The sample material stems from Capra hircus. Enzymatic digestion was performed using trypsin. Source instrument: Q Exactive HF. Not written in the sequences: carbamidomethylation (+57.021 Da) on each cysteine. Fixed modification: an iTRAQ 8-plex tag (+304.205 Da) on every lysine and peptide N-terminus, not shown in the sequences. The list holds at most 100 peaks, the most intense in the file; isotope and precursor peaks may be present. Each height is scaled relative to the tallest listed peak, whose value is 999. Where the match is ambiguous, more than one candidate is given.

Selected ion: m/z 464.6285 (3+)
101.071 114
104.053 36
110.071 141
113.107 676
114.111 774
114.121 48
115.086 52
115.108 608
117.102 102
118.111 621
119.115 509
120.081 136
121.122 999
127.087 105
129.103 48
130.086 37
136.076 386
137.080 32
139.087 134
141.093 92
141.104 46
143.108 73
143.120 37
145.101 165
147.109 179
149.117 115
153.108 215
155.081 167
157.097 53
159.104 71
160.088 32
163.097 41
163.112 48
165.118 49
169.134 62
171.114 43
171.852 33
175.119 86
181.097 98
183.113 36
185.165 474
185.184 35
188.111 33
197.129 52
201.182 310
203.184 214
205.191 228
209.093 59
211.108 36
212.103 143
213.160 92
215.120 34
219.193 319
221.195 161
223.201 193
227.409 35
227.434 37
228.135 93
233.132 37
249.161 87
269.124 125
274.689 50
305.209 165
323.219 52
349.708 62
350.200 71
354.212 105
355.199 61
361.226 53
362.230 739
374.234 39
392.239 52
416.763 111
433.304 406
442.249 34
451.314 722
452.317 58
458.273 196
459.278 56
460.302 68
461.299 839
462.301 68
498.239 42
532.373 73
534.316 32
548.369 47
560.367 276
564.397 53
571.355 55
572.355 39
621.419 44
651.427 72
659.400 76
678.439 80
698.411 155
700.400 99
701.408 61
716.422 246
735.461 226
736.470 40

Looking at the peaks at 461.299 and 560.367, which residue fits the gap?
Delta = 99.068; match: valine (V) (residue mass 99.068).

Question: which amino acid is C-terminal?
Lysine (K).

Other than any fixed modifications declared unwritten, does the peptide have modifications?
Nope.

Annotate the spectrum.
| m/z | ion |
|---|---|
| 113.107 | tag reporter |
| 114.111 | tag reporter |
| 114.121 | tag reporter |
| 115.108 | tag reporter |
| 117.102 | tag reporter |
| 118.111 | tag reporter |
| 119.115 | tag reporter |
| 121.122 | tag reporter |
| 212.103 | internal PGG |
| 269.124 | internal PGGG |
| 305.209 | intact tag |
| 362.230 | b1 |
| 416.763 | y6^2 |
| 433.304 | a2 |
| 451.314 | y1 |
| 452.317 | y1 M+1 |
| 461.299 | b2 |
| 462.301 | b2 M+1 |
| 532.373 | a3 |
| 560.367 | b3 |
| 564.397 | y2 |
| 621.419 | y3 |
| 678.439 | y4 |
| 735.461 | y5 |
| 736.470 | y5 M+1 |

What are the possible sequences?
GVVPGGGLK, probability 99%

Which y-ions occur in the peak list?
y1, y2, y3, y4, y5 and y6.

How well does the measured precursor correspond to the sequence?
The expected m/z is 464.6325, making the error -8.7 ppm.

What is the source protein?
Eukaryotic translation initiation factor 3 subunit J (EIF3J, A0A452FLI7), residues 229 to 237.